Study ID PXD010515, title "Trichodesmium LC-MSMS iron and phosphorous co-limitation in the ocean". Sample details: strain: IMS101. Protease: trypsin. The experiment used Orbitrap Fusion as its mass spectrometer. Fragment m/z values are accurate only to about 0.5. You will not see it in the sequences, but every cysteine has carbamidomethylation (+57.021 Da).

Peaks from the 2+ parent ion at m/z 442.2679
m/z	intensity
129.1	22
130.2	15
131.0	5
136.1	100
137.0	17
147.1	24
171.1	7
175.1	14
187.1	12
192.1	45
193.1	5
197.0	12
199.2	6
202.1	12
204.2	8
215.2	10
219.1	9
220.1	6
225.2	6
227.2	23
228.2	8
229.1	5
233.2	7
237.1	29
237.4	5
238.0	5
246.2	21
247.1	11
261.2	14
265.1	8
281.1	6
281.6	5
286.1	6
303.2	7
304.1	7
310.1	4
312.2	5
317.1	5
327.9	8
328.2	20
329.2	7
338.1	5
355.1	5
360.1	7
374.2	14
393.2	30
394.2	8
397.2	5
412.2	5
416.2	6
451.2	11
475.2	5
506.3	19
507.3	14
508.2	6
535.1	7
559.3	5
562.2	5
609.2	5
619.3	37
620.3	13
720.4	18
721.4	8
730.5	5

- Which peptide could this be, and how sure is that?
  - YTILFVK 99%

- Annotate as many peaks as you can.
  129.1 y1-H2O, 147.1 y1, 237.1 a2, 246.2 y2, 265.1 b2, 360.1 b3-H2O, 393.2 y3, 394.2 y3 isotope, 506.3 y4, 619.3 y5, 720.4 y6, 721.4 y6 isotope

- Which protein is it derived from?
  GCN5-related N-acetyltransferase (Tery_0901, Q117M2), residues 224 to 230.

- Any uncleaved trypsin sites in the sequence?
  None were missed.